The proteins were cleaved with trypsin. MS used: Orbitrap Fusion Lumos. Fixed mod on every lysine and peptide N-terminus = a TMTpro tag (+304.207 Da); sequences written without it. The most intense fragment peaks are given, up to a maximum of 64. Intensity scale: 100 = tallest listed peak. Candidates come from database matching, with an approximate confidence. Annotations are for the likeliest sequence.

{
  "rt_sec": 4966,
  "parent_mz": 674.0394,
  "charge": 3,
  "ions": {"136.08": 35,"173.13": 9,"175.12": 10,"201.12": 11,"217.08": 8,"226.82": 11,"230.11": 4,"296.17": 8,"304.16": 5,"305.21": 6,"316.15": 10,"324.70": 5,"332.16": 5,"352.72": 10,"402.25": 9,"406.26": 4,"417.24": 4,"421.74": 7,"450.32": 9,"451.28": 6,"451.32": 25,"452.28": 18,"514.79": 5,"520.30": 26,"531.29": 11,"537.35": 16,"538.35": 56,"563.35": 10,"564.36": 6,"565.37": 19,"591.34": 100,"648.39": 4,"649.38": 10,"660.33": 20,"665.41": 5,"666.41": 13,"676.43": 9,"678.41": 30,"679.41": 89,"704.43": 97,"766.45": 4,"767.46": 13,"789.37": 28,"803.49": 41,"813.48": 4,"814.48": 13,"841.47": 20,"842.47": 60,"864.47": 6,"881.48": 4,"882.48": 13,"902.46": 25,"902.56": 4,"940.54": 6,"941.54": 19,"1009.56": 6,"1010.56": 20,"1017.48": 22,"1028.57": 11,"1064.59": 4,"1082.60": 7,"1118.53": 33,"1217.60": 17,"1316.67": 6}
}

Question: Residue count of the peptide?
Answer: It has 15 residues.

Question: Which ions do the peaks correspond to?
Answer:
ion	m/z
y1 +R	175.12
y2 +E	304.16
y3 +L	417.24
y4 +N	531.29
y5 +E	660.33
y6 +E	789.37
y7 +I	902.46
y8 +D	1017.48
y9 +T	1118.53
y10 +V	1217.60
y11 +V	1316.67
b1 +T	406.26
b2 +N	520.30
b3 +A	591.34
b4 +L	704.43
b5 +V	803.49
b6 +V	902.56
a3	563.35
a4	676.43
internal VT-CO	173.13
internal VT	201.12
internal TD	217.08
internal VTD	316.15
whole tag	305.21

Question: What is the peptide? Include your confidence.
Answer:
1) TNALVVTDIEENLER [0.90]

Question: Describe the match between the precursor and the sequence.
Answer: With a calculated m/z of 674.0342, the error comes to +7.7 ppm.

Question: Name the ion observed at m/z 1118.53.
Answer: The ion y9 accounts for m/z 1118.53: the last 9 residues (TDIEENLER), charge 1+.